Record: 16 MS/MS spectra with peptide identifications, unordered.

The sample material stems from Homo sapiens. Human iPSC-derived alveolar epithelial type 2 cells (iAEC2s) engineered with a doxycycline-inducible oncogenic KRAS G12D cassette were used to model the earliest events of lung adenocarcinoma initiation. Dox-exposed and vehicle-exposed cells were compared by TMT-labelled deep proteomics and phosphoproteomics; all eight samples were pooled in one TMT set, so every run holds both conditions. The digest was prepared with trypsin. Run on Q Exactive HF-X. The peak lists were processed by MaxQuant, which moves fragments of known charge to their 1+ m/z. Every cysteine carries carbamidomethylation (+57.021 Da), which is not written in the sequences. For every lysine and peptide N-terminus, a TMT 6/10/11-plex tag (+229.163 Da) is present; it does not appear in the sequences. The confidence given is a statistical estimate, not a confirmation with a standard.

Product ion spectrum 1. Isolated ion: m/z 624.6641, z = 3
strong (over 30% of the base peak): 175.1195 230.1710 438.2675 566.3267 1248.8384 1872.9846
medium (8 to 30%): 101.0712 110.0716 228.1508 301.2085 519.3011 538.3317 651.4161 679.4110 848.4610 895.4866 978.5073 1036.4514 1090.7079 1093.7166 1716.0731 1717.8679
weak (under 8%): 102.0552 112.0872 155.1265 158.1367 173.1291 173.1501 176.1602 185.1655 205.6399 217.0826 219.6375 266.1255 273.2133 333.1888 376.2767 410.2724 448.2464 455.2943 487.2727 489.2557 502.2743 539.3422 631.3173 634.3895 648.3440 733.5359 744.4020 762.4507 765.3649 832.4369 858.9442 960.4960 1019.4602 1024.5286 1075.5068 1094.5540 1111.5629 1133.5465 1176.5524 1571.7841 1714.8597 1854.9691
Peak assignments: immonium Q at 101.0712, immonium E at 102.0552, immonium H at 110.0716, immonium R-NH3 at 112.0872, y1 at 175.1195, int(TD) at 217.0826, b2++ at 219.6375, intact tag at 230.1710, int(HQ) at 266.1255, a1 at 273.2133, b1 at 301.2085, a2 at 410.2724, b2 at 438.2675, b6++ at 448.2464, y8++ at 489.2557, y4-NH3 at 502.2743, y4 at 519.3011, a3 at 538.3317, b3 at 566.3267, y5-NH3 at 631.3173, y5 at 648.3440, a4 at 651.4161, b4 at 679.4110, y6-NH3 at 744.4020, b5-H2O at 762.4507, y7 at 848.4610, b6 at 895.4866, b7 at 1024.5286, y9-NH3 at 1075.5068, b8 at 1111.5629, y10-NH3 at 1176.5524, y13 at 1571.7841
Assignment: AHQITDESLESTRR
Estimated probability: 99%
Lower-ranked matches: none

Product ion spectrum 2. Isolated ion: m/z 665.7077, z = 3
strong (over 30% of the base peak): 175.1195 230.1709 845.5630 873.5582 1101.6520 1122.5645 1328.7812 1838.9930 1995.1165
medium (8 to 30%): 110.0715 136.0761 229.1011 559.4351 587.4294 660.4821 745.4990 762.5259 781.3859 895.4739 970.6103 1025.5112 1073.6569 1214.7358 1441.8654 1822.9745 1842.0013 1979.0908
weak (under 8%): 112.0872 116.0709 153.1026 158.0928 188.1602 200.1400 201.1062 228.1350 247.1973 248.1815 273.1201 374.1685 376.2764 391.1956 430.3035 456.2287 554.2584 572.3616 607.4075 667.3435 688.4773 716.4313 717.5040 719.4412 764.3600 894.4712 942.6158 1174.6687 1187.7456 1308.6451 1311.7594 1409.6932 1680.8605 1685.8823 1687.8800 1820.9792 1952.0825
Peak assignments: immonium R-NH3 at 112.0872, immonium Y at 136.0761, y1-NH3 at 158.0928, y1 at 175.1195, int(IN-CO) at 200.1400, int(PM-CO) at 201.1062, int(IN) at 228.1350, int(PM) at 229.1011, intact tag at 230.1709, y2-NH3 at 273.1201, y3-NH3 at 374.1685, y3 at 391.1956, int(PMIN) at 456.2287, y4 at 554.2584, a1 at 559.4351, b1 at 587.4294, a2 at 660.4821, y5 at 667.3435, b2 at 688.4773, a3 at 717.5040, b3 at 745.4990, y6-NH3 at 764.3600, y6 at 781.3859, a4 at 845.5630, b4 at 873.5582, y7 at 894.4712, a5 at 942.6158, b5 at 970.6103, y8 at 1025.5112, a6 at 1073.6569, b6 at 1101.6520, y9 at 1122.5645, b7 at 1214.7358, b8-NH3 at 1311.7594, b8 at 1328.7812, b9 at 1441.8654, p at 1995.1165
Assignment: KTGQPMINLYTDR
Estimated probability: 99%
Lower-ranked matches: none

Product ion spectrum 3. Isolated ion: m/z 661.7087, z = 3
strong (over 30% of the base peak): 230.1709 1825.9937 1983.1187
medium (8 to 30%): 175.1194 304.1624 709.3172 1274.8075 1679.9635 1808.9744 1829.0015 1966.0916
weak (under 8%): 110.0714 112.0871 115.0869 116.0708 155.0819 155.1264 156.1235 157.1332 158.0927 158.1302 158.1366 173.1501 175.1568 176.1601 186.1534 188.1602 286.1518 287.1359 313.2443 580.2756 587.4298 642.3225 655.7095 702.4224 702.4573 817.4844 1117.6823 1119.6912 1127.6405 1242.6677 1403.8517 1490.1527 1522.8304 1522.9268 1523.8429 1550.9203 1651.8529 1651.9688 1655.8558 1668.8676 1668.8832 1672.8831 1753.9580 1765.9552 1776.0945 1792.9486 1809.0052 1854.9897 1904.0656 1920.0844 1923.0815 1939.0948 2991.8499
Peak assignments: immonium R-NH3 at 112.0871, y1-NH3 at 158.0927, y1 at 175.1194, intact tag at 230.1709, y2-H2O at 286.1518, y2-NH3 at 287.1359, y2 at 304.1624, y4 at 580.2756, b1 at 587.4298, p-H2O+++ at 655.7095, b6++ at 702.4224, y5 at 709.3172, b5 at 1274.8075, b6 at 1403.8517, a7 at 1522.9268, b7 at 1550.9203, a8 at 1651.9688, b8 at 1679.9635, b9 at 1809.0052, p at 1983.1187
Assignment: KNTKDEFEER
Estimated probability: 99%
Lower-ranked matches: none

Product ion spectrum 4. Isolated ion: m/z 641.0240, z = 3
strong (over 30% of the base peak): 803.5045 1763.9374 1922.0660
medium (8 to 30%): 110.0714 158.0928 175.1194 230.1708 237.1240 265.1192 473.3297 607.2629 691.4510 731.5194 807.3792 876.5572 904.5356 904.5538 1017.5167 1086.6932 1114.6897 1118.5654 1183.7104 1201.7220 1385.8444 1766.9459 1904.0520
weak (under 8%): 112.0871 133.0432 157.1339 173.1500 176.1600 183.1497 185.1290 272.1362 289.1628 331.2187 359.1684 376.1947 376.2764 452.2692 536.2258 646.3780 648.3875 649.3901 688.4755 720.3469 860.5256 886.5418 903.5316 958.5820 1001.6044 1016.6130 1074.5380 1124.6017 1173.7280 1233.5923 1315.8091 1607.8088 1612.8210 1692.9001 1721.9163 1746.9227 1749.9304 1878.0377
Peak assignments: immonium R-NH3 at 112.0871, immonium C(cam) at 133.0432, int(LA-CO) at 157.1339, y1-NH3 at 158.0928, y1 at 175.1194, int(LA) at 185.1290, intact tag at 230.1708, y3-NH3 at 272.1362, y3 at 289.1628, b1 at 331.2187, y4-NH3 at 359.1684, y4 at 376.1947, y5 at 536.2258, y6 at 607.2629, b8-NH3++ at 649.3901, b2 at 688.4755, y7 at 720.3469, b3 at 803.5045, y8 at 807.3792, a4 at 876.5572, b4-H2O at 886.5418, b4 at 904.5538, b5 at 1001.6044, y10 at 1017.5167, a6 at 1086.6932, b6 at 1114.6897, y11 at 1118.5654, a7 at 1173.7280, b7-H2O at 1183.7104, b7 at 1201.7220, y12 at 1233.5923, b9 at 1385.8444
Assignment: TKDTPLSLACSGGR
Estimated probability: 99%
Lower-ranked matches: none

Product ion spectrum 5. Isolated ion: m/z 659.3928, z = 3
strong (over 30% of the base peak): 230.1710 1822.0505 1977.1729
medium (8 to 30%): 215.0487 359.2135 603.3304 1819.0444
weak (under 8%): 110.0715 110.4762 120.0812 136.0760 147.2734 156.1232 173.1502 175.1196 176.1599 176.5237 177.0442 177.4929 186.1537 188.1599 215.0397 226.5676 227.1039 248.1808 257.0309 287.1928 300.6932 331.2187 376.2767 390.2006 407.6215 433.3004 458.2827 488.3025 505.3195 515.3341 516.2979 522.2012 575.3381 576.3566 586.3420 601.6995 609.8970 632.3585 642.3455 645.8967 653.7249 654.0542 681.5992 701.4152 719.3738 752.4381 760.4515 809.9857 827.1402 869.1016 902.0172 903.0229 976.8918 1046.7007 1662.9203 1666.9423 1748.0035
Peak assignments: intact tag at 230.1710, a1 at 331.2187, b1 at 359.2135, y1 at 376.2767, b2 at 458.2827, y2 at 505.3195, y3 at 576.3566, b3 at 586.3420, p-NH3+++ at 653.7249, p-NH3+++ isotope at 654.0542, y5 at 1046.7007
Assignment: EVQTNELKAEK
Estimated probability: 90%
Lower-ranked matches: none

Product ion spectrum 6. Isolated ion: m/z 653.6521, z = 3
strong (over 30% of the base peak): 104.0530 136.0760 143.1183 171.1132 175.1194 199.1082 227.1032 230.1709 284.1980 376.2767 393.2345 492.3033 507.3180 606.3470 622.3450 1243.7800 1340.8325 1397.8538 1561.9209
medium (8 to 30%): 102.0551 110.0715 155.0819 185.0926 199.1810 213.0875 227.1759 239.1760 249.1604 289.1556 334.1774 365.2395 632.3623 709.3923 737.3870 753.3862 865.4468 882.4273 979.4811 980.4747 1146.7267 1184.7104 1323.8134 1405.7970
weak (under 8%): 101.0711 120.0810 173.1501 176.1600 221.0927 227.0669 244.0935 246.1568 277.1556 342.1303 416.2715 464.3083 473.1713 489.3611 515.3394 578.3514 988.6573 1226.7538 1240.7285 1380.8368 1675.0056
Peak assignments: immonium Q at 101.0711, immonium E at 102.0551, immonium M at 104.0530, immonium Y at 136.0760, intact tag at 230.1709, int(DPE) at 342.1303, a1 at 365.2395, y1 at 376.2767, b1 at 393.2345, a2 at 464.3083, int(DPEM) at 473.1713, b2 at 492.3033, y2 at 507.3180, a3 at 578.3514, b3 at 606.3470, y3 at 622.3450, a4 at 709.3923, b4 at 737.3870, y4 at 753.3862, b5 at 865.4468, y5 at 882.4273, y6 at 979.4811, b6 at 980.4747
Assignment: YVNMQDPEMDMK
Estimated probability: 99%
Lower-ranked matches: none

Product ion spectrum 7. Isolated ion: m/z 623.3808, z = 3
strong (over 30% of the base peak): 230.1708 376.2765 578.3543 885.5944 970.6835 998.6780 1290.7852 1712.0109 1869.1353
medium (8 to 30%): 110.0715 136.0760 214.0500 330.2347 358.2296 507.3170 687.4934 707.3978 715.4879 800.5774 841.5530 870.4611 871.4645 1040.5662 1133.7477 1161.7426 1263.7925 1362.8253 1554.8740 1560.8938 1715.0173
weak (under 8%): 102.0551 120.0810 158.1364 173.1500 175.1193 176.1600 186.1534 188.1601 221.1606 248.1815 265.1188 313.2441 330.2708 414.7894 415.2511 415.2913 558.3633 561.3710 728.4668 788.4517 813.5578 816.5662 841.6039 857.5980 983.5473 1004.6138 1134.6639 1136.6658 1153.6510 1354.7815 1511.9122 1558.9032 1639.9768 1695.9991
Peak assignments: immonium E at 102.0551, immonium Y at 136.0760, intact tag at 230.1708, a1 at 330.2347, b1 at 358.2296, y1 at 376.2765, b3++ at 414.7894, y2 at 507.3170, y3 at 578.3543, a2 at 687.4934, y4 at 707.3978, b2 at 715.4879, a3 at 800.5774, a4 at 857.5980, y5 at 870.4611, b4 at 885.5944, a5 at 970.6835, y6 at 983.5473, b5 at 998.6780, y7 at 1040.5662, a6 at 1133.7477, y8 at 1153.6510, b6 at 1161.7426, b7 at 1290.7852
Assignment: QKLGIYEAMK
Estimated probability: 99%
Lower-ranked matches: none

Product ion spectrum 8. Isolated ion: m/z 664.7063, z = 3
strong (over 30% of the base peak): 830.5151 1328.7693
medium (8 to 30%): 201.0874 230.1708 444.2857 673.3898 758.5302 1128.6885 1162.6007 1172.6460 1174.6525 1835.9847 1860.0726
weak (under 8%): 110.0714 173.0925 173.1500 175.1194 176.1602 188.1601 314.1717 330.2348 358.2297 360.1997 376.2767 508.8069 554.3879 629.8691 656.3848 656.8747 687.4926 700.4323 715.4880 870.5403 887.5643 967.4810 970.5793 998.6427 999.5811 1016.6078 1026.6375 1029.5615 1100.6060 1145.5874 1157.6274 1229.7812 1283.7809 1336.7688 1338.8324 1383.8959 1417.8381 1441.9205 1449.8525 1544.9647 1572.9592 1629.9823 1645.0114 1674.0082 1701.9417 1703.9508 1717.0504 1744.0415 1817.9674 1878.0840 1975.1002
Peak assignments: intact tag at 230.1708, a1 at 330.2348, b1 at 358.2297, int(PVK) at 554.3879, a2 at 687.4926, b2 at 715.4880, b3 at 830.5151, a5 at 998.6427, b5 at 1026.6375, y9 at 1162.6007, b6 at 1383.8959, b10 at 1744.0415
Assignment: QKDPVKGMTADD
Estimated probability: 99%
Lower-ranked matches: none

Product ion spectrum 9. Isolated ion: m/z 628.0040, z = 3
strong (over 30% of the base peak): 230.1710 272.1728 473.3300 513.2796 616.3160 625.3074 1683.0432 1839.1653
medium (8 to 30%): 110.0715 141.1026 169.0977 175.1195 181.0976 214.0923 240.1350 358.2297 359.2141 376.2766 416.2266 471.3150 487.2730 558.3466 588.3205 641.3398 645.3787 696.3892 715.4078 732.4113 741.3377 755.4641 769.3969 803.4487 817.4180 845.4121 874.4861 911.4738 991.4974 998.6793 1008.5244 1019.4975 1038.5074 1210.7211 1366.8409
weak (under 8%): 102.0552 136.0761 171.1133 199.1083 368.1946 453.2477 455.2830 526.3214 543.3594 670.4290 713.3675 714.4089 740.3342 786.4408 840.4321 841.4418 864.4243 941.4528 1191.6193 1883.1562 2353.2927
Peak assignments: y1 at 175.1195, intact tag at 230.1710, int(AAP) at 240.1350, b1 at 358.2297, int(PAAQ) at 368.1946, y4 at 416.2266, b2 at 471.3150, y5 at 513.2796, b3 at 558.3466, y6 at 641.3398, b4 at 645.3787, b5 at 732.4113, y7 at 769.3969, b6 at 803.4487, y8 at 840.4321, b7 at 874.4861, y9 at 911.4738, y10-NH3 at 991.4974, y10 at 1008.5244
Assignment: QLSSSAAPAAQQPPGSR
Estimated probability: 99%
Lower-ranked matches: none

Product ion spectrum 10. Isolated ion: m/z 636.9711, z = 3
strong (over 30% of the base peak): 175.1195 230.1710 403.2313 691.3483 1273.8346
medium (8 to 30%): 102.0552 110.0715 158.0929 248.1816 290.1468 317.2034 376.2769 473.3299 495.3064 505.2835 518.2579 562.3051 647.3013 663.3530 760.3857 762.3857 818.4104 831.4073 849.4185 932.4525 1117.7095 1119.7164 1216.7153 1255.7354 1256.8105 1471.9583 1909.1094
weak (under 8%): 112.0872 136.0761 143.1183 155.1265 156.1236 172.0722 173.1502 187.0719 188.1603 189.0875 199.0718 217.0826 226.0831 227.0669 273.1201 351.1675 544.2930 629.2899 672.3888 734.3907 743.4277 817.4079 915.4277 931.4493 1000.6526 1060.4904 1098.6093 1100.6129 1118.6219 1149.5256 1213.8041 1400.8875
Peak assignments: immonium E at 102.0552, immonium R-NH3 at 112.0872, y1-NH3 at 158.0929, int(NG) at 172.0722, y1 at 175.1195, int(GE) at 187.0719, int(ST) at 189.0875, int(SE-H2O) at 199.0718, int(SE) at 217.0826, intact tag at 230.1710, y2-NH3 at 273.1201, y2 at 290.1468, b1 at 317.2034, y3 at 403.2313, b3 at 505.2835, y4 at 518.2579, b4-H2O at 544.2930, b4 at 562.3051, y5-H2O at 629.2899, y5 at 647.3013, a5 at 663.3530, b5 at 691.3483, a6 at 734.3907, y6 at 760.3857, b6 at 762.3857, y7 at 817.4079, b7-H2O at 831.4073, b7 at 849.4185, y8 at 931.4493, y9 at 1060.4904, b10 at 1149.5256
Assignment: SSTGEASENGLEDIDR
Estimated probability: 99%
Lower-ranked matches: none

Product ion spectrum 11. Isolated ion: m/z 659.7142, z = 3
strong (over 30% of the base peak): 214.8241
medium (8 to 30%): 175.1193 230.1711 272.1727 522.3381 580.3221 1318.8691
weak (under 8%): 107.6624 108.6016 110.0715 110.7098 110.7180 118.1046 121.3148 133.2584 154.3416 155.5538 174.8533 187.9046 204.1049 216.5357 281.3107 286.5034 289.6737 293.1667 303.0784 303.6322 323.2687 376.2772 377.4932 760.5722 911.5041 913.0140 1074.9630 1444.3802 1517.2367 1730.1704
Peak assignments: y1 at 175.1193, intact tag at 230.1711, y2 at 272.1727, b6++ at 522.3381, y5 at 580.3221
Assignment: KLQGGTPQEPPNPR
Estimated probability: 90%
Lower-ranked matches: none

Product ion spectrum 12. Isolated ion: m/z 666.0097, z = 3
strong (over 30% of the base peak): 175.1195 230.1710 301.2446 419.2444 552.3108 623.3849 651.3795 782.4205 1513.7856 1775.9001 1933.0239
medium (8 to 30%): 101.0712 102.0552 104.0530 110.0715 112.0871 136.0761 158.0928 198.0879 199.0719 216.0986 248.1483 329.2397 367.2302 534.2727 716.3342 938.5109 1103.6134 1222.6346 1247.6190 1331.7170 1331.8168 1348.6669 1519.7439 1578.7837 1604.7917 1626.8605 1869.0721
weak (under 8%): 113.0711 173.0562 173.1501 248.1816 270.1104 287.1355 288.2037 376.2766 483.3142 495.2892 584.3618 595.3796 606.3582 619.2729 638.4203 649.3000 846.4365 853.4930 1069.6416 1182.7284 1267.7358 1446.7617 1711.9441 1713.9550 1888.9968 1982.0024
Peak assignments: immonium M at 104.0530, immonium R-NH3 at 112.0871, y1-NH3 at 158.0928, y1 at 175.1195, int(TGG-H2O) at 198.0879, int(TGG) at 216.0986, intact tag at 230.1710, a1 at 301.2446, b1 at 329.2397, y3 at 419.2444, b3-CH4SO at 483.3142, y4 at 534.2727, b4-CH4SO at 584.3618, y5 at 649.3000, y11 at 1247.6190, y12 at 1348.6669, b13-CH4SO at 1513.7856, b14-CH4SO at 1626.8605
Assignment: VM[Oxidation]ATTGGTNLRDDIMR
Estimated probability: 90%
Lower-ranked matches: none

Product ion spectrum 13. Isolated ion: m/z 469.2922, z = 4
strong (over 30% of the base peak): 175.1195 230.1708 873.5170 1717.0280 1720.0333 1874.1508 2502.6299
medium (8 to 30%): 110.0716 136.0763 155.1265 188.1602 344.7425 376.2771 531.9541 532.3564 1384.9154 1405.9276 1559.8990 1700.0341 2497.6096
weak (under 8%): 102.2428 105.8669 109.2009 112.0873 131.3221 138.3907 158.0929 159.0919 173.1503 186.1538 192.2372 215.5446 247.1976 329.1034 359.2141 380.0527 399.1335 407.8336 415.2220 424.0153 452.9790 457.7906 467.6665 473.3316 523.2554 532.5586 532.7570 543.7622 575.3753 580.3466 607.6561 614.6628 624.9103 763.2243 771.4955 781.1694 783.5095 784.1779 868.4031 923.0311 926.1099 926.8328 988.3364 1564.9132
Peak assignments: immonium R-NH3 at 112.0873, y1-NH3 at 158.0929, immonium W at 159.0919, y1 at 175.1195, intact tag at 230.1708, b1 at 359.2141, b4++ at 457.7906, b6 at 1384.9154, b8 at 1700.0341, p at 1874.1508
Assignment: EKPTIKWER
Estimated probability: 90%
Lower-ranked matches: none

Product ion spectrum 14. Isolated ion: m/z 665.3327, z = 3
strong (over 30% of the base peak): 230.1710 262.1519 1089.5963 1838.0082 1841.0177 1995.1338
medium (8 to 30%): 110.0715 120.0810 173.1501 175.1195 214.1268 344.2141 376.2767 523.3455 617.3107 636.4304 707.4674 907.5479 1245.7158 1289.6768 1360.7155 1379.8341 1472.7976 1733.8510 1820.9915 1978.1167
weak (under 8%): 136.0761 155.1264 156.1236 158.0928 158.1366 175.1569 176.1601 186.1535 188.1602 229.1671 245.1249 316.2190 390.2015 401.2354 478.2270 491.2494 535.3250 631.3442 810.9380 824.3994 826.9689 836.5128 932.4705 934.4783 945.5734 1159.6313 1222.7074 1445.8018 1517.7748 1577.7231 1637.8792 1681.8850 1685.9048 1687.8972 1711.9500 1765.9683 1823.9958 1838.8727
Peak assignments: immonium F at 120.0810, immonium Y at 136.0761, y1-NH3 at 158.0928, y1 at 175.1195, intact tag at 230.1710, y2-NH3 at 245.1249, y2 at 262.1519, b1 at 390.2015, y4 at 478.2270, b2 at 491.2494, b4 at 824.3994
Assignment: CTWFYKGDTDSR
Estimated probability: 90%
Lower-ranked matches: none

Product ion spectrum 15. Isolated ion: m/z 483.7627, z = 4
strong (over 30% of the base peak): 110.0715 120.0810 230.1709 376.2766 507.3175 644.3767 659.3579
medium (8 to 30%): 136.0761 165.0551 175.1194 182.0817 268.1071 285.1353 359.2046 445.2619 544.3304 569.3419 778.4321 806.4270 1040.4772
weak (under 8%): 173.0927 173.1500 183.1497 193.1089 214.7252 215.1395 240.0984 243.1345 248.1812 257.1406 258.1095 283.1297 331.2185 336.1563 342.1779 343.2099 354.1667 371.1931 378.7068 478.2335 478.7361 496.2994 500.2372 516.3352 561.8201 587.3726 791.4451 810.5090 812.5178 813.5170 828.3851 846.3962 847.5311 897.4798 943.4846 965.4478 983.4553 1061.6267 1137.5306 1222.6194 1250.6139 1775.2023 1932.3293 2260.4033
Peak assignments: immonium H at 110.0715, immonium Y at 136.0761, y1 at 175.1194, intact tag at 230.1709, y3-NH3 at 342.1779, y3 at 359.2046, y5 at 569.3419, b6-H2O at 828.3851, b6 at 846.3962, b7-H2O at 965.4478, b7 at 983.4553, b8 at 1040.4772, b9 at 1137.5306, a10 at 1222.6194, b10 at 1250.6139
Assignment: HDGYGSHGPLLPLPSR
Estimated probability: 99%
Lower-ranked matches: none

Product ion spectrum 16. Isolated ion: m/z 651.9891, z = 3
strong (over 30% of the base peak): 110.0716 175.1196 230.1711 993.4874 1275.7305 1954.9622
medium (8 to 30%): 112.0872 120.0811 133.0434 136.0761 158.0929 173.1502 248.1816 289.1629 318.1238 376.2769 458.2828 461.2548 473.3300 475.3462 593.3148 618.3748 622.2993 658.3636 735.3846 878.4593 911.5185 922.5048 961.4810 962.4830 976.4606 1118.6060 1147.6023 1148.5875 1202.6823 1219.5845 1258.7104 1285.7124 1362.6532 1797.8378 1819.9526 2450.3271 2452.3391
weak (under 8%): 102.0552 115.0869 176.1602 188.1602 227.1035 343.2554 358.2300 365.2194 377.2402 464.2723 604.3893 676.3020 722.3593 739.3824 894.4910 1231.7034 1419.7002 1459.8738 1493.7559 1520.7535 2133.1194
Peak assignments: immonium E at 102.0552, immonium R-NH3 at 112.0872, immonium F at 120.0811, immonium C(cam) at 133.0434, y1-NH3 at 158.0929, y1 at 175.1196, intact tag at 230.1711, y2-NH3 at 318.1238, b1 at 377.2402, b2 at 464.2723, b3 at 593.3148, y5 at 622.2993, b4 at 722.3593, y6 at 735.3846, b5 at 878.4593, y8 at 961.4810, b6-NH3 at 976.4606, b6 at 993.4874, b8 at 1219.5845, b10 at 1419.7002, b11 at 1520.7535
Assignment: FSEERDPELSTVCR
Estimated probability: 99%
Lower-ranked matches: none